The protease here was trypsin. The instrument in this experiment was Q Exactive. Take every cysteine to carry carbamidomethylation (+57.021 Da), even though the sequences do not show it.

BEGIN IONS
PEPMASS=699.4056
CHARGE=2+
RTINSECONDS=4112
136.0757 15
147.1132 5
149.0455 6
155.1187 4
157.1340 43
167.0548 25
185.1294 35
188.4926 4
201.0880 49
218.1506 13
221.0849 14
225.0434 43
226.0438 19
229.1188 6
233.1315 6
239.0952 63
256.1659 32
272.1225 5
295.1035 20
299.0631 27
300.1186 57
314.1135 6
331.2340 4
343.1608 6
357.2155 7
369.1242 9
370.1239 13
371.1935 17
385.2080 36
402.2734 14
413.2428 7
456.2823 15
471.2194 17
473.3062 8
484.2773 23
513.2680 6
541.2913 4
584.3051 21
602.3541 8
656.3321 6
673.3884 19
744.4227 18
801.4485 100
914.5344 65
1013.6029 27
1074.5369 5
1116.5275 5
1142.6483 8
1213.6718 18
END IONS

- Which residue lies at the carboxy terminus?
  Lysine (K)

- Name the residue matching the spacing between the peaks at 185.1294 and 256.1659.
  Gap: 71.0365 | Match: alanine (A) | Residue mass: 71.0371

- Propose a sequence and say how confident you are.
  AIAEVLGAAEAAIAK
ID confidence: confident

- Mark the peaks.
  y1 147.1132; a2 157.1340; b2 185.1294; internal AE 201.0880; y2 218.1506; internal EV 229.1188; b3 256.1659; internal AAE 272.1225; y3 331.2340; internal AAEA 343.1608; a4 357.2155; b4 385.2080; y4 402.2734; internal IAEV 413.2428; y5-17 456.2823; y5 473.3062; b5 484.2773; y6 602.3541; y7 673.3884; y8 744.4227; y9 801.4485; y10 914.5344; y11 1013.6029; y12 1142.6483; y13 1213.6718

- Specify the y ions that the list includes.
  y1, y2, y3, y4, y5, y6, y7, y8, y9, y10, y11, y12 and y13.